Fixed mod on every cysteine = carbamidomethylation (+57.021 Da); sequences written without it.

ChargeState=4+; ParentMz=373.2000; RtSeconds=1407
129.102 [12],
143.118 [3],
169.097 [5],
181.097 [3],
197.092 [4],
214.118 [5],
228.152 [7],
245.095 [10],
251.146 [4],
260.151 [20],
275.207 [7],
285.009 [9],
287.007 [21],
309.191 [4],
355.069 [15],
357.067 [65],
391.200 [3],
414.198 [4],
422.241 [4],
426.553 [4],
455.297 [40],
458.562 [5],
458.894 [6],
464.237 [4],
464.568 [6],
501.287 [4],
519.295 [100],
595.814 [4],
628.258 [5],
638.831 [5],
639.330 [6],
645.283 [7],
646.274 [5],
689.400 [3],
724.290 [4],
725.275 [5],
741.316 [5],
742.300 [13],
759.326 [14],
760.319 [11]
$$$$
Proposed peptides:
1) VNSKEENGIPM(ox)KK: high, 90%
Mods: oxidation on M11
Theoretical neutral mass: 1488.7606 Da
Precursor mass error: +6.9 ppm
Share of listed intensity explained: 51%
Residues the ladder does not order: S3-N7, G8-I9
Peak annotations: 275.207 (y2), 422.241 (y3), 519.295 (y4), 260.151 (y4++), 689.400 (y6), 638.831 (y11++), 464.237 (y12+++), 214.118 (b2), 129.102 (y1-H2O), 455.297 (y4-CH4SO), 501.287 (y4-H2O), 228.152 (y4-CH4SO++), 197.092 (b2-NH3), 414.198 (ENGI internal), 464.568 (y12+++ M+1), 639.330 (y11++ M+1)

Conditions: organism=Homo sapiens. Digestion was done with trypsin. MS2 fragmentation method: HCD.